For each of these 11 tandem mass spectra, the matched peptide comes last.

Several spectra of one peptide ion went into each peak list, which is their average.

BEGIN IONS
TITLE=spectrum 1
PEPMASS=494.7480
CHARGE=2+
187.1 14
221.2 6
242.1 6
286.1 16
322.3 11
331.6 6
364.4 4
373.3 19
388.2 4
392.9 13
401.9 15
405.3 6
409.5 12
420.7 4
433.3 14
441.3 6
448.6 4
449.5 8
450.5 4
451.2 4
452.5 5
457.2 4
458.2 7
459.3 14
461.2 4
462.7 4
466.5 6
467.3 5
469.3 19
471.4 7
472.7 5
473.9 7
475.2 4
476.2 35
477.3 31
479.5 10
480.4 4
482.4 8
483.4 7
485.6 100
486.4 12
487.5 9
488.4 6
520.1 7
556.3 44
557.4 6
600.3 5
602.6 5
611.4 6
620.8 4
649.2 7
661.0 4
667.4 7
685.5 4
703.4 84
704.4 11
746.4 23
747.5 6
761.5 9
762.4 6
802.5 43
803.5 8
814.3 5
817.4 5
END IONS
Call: GEVFSFFR
Estimated probability: 0.99
Elemental formula: C48H65N11O12 | Theoretical neutral mass: 987.4814 Da
Peaks accounted for: 187.1 b2 | 286.1 b3 | 322.3 y2 | 392.9 y6-H2O^2 | 401.9 y6^2 | 405.3 a4 | 433.3 b4 | 469.3 y3 | 485.6 precursor-H2O^2 | 556.3 y4 | 557.4 y4 M+1 | 667.4 b6 | 703.4 y5 | 704.4 y5 M+1 | 802.5 y6 | 803.5 y6 M+1

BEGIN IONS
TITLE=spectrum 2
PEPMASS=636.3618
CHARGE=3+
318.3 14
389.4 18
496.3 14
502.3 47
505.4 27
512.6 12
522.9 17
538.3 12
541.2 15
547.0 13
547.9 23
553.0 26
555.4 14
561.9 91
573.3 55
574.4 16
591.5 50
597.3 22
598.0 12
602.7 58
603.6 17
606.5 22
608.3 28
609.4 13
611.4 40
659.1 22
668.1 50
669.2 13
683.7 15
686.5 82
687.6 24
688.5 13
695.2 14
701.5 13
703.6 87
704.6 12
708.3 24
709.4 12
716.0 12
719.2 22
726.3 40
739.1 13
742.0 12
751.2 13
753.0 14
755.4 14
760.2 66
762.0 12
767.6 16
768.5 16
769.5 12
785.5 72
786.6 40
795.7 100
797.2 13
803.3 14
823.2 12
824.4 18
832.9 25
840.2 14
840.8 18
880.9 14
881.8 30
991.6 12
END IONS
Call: ELQRQAPEGIVIALAGNK
Estimated probability: 0.99
Elemental formula: C83H143N25O26 | Theoretical neutral mass: 1906.0636 Da
Peaks accounted for: 318.3 y3 | 502.3 y5 | 505.4 b9^2 | 561.9 b10^2 | 573.3 y6 | 574.4 y6 M+1 | 591.5 y12^2 | 611.4 b11^2 | 668.1 b12^2 | 686.5 y7 | 687.6 y7 M+1 | 703.6 b13^2 | 726.3 b6 | 760.2 b14^2 | 768.5 y8-NH3 | 785.5 y8 | 786.6 y8 M+1 | 795.7 b15^2 | 832.9 y16^2

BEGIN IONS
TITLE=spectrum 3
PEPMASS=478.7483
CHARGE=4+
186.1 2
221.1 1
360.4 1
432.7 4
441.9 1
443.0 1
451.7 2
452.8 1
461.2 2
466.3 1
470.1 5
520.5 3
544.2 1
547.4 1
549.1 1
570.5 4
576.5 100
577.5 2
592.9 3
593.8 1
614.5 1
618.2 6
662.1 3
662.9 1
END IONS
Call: ANPAHVPEEHDKPFPVK
Estimated probability: 0.90
Elemental formula: C87H130N24O25 | Theoretical neutral mass: 1910.9639 Da
Peaks accounted for: 186.1 b2 | 520.5 y13^3 | 576.5 y15^3 | 662.1 y11^2

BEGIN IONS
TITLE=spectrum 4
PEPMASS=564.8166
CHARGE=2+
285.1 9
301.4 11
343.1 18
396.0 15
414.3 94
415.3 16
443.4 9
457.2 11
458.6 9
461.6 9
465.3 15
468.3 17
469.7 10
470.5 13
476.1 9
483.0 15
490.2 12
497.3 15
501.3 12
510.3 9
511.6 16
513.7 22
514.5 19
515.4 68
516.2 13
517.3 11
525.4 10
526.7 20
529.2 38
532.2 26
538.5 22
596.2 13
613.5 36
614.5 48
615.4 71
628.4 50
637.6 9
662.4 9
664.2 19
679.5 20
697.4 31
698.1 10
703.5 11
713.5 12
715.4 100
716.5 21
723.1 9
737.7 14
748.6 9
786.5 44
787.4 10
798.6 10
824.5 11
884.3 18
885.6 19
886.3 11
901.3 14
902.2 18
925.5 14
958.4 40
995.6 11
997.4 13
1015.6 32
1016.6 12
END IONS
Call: IGGDASLTPIGK
Estimated probability: 0.99
Elemental formula: C49H85N13O17 | Theoretical neutral mass: 1127.6186 Da
Peaks accounted for: 343.1 b4 | 414.3 y4 or b5 | 497.3 y5-H2O | 501.3 b6 | 515.4 y5 | 614.5 b7 | 628.4 y6 | 697.4 b8-H2O | 715.4 y7 or b8 | 786.5 y8 | 787.4 y8 M+1 | 925.5 b10 | 958.4 y10 | 1015.6 y11 | 1016.6 y11 M+1

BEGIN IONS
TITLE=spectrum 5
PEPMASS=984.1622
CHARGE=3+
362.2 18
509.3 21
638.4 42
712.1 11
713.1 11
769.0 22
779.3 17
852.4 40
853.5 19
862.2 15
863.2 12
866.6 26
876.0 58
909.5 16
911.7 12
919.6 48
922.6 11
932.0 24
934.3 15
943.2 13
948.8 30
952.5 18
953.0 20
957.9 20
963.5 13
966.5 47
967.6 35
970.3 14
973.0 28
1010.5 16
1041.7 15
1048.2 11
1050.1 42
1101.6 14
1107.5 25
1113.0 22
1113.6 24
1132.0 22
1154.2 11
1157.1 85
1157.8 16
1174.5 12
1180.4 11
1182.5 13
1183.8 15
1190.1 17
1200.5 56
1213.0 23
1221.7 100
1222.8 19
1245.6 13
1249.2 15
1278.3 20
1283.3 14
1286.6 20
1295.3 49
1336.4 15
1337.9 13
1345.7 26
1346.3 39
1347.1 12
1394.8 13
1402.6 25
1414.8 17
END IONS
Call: EISPPFKPIVEGEIDVSNFDVEFTNK
Estimated probability: 0.90
Elemental formula: C135H204N30O44 | Theoretical neutral mass: 2949.4648 Da
Peaks accounted for: 362.2 y3 | 509.3 y4 | 638.4 y5 | 769.0 b14^2 | 852.4 y7 | 853.5 y7 M+1 | 876.0 b16^2 | 919.6 b17^2 | 1050.1 b19^2 | 1107.5 b20^2 | 1113.6 y9 | 1157.1 b21^2 | 1182.5 y10-H2O | 1200.5 y10 | 1221.7 b22^2 | 1295.3 b23^2 | 1345.7 b24^2 or y24-H2O^2 | 1414.8 y12

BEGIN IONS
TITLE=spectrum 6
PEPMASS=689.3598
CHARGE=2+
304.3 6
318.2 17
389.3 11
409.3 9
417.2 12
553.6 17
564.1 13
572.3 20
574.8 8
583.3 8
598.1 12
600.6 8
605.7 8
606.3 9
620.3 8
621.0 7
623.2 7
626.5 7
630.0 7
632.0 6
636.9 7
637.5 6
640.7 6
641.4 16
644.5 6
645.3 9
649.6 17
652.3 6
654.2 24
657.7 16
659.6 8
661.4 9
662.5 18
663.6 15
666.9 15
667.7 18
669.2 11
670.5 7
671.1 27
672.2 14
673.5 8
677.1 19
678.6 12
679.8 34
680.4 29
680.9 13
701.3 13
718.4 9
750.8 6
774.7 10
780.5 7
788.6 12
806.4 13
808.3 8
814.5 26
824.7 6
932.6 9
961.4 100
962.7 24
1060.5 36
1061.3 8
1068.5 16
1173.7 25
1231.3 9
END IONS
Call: GM(ox)LVFLEYVYK
Estimated probability: 0.99
Elemental formula: C67H100N12O17S | Theoretical neutral mass: 1376.7050 Da
Peaks accounted for: 318.2 b3 | 389.3 a4 | 409.3 y3 | 417.2 b4 | 564.1 b5 | 572.3 y4 | 680.4 precursor-H2O^2 | 701.3 y5 | 806.4 b7 | 814.5 y6 | 961.4 y7 | 1060.5 y8 | 1061.3 y8 M+1 | 1068.5 b9 | 1173.7 y9

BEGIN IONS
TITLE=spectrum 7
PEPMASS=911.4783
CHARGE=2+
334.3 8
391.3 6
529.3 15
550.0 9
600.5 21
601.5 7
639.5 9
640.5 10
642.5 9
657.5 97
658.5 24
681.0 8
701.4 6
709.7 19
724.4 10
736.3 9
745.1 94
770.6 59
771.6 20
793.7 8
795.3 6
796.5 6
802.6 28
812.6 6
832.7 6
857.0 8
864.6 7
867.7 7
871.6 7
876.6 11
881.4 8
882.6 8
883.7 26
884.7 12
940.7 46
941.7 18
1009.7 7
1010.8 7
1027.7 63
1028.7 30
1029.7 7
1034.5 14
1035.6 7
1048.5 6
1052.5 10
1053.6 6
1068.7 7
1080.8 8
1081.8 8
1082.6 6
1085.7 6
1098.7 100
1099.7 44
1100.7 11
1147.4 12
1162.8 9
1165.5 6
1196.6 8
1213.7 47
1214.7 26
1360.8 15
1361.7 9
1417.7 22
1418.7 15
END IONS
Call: AFDAGFDASGLLGPLRSK
Estimated probability: 0.99
Elemental formula: C82H128N22O25 | Theoretical neutral mass: 1820.9421 Da
Peaks accounted for: 334.3 b3 | 550.0 y11^2 | 600.5 y5 | 601.5 y5 M+1 | 639.5 y6-H2O | 640.5 y6-NH3 | 657.5 y6 | 658.5 y6 M+1 | 681.0 y13^2 | 709.7 y14^2 | 724.4 b7 | 745.1 y15^2 | 770.6 y7 | 771.6 y7 M+1 | 802.6 y16^2 | 883.7 y8 | 884.7 y8 M+1 | 940.7 y9 | 941.7 y9 M+1 | 1009.7 y10-H2O | 1027.7 y10 | 1028.7 y10 M+1 | 1034.5 b11-H2O | 1035.6 b11-H2O M+1 | 1052.5 b11 | 1053.6 b11 M+1 | 1080.8 y11-H2O | 1081.8 y11-NH3 | 1098.7 y11 | 1099.7 y11 M+1 | 1165.5 b12 | 1213.7 y12 | 1214.7 y12 M+1 | 1360.8 y13 | 1361.7 y13 M+1

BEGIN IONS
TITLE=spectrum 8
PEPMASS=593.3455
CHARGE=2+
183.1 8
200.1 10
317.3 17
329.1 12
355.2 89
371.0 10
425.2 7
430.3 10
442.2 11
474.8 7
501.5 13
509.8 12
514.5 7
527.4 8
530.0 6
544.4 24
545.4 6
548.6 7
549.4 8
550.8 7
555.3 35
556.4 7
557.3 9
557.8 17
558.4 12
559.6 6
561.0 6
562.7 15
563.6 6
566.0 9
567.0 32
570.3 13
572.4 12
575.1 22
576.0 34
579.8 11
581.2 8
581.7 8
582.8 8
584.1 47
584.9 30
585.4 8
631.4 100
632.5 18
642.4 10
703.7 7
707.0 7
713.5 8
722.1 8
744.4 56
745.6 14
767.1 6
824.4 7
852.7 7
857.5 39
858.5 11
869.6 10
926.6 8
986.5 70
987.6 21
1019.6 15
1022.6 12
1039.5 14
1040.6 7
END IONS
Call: AQELLSNLGLK
Estimated probability: 0.99
Elemental formula: C52H92N14O17 | Theoretical neutral mass: 1184.6765 Da
Peaks accounted for: 183.1 b2-NH3 | 200.1 b2 | 317.3 y3 | 329.1 b3 | 425.2 b4-NH3 | 430.3 y4 | 442.2 b4 | 544.4 y5 | 545.4 y5 M+1 | 555.3 b5 | 556.4 b5 M+1 | 557.8 y10^2 | 584.1 precursor-H2O^2 | 631.4 y6 | 632.5 y6 M+1 | 642.4 b6 | 744.4 y7 | 745.6 y7 M+1 | 857.5 y8 | 858.5 y8 M+1 | 926.6 b9 | 986.5 y9 | 987.6 y9 M+1 | 1022.6 b10-NH3 | 1039.5 b10 | 1040.6 b10 M+1

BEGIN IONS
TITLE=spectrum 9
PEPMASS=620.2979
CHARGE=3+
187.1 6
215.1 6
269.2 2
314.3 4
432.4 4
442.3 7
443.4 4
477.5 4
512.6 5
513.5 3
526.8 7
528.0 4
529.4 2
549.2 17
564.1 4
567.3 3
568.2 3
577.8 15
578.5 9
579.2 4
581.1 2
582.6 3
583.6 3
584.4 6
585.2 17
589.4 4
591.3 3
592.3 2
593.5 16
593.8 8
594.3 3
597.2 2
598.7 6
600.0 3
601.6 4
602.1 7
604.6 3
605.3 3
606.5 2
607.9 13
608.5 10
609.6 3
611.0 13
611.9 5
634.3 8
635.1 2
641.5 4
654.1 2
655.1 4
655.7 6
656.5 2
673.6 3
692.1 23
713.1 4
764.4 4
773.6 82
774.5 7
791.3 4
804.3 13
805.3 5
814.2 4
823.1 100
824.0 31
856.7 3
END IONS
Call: DVVYDIPNHVFM(ox)EHK
Estimated probability: 0.99
Elemental formula: C84H123N21O25S | Theoretical neutral mass: 1857.8720 Da
Peaks accounted for: 187.1 a2 | 215.1 b2 | 314.3 b3 | 549.2 y13^3 | 577.8 y9^2 | 692.1 y11^2 | 773.6 y12^2 | 823.1 y13^2

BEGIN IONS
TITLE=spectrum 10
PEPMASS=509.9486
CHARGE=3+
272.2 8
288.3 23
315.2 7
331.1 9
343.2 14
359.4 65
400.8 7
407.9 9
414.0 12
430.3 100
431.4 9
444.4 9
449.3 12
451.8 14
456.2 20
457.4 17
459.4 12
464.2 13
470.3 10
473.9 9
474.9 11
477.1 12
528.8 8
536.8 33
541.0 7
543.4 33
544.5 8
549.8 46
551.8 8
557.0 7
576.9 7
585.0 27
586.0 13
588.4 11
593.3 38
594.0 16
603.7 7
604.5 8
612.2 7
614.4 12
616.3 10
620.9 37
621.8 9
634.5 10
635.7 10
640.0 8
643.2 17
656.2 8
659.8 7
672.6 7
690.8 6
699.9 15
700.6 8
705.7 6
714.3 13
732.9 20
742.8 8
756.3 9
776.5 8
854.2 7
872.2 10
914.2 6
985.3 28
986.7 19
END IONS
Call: GADVIC(cam)LGGAALAAIR
Estimated probability: 0.99
Elemental formula: C65H114N20O20S | Theoretical neutral mass: 1526.8239 Da
Peaks accounted for: 272.2 y5^2 | 288.3 y2 | 315.2 a4 | 343.2 b4 | 359.4 y3 | 430.3 y4 | 431.4 y4 M+1 | 456.2 b5 | 536.8 y11^2 | 541.0 b12-H2O^2 | 543.4 y5 | 544.5 y5 M+1 | 549.8 b12^2 | 593.3 y12^2 | 614.4 y6 | 616.3 b6 | 620.9 b14^2 | 643.2 y13^2 | 700.6 y14^2

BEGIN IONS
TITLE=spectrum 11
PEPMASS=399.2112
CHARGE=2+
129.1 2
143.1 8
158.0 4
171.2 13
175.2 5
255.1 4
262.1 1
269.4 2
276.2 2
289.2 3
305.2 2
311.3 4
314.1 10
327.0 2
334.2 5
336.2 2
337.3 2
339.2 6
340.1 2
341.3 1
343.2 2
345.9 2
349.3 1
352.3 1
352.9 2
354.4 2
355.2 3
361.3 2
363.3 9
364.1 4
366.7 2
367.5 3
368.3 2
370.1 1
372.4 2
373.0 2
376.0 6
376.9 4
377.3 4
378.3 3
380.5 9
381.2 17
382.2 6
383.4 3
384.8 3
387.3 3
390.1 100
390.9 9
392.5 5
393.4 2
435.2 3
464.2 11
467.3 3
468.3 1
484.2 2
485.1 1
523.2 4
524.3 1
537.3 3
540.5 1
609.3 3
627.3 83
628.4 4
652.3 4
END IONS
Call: AVYTSTR
Estimated probability: 0.98
Elemental formula: C34H56N10O12 | Theoretical neutral mass: 796.4079 Da
Peaks accounted for: 143.1 a2 | 171.2 b2 | 175.2 y1 | 314.1 y5^2 | 334.2 b3 | 363.3 y3 | 390.1 precursor-H2O^2 | 435.2 b4 | 464.2 y4 | 609.3 y5-H2O | 627.3 y5 | 628.4 y5 M+1

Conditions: The origin of the sample is Schizosaccharomyces pombe. Fragmentation: CID. Fragment masses are of low resolution, good to about 0.5 m/z.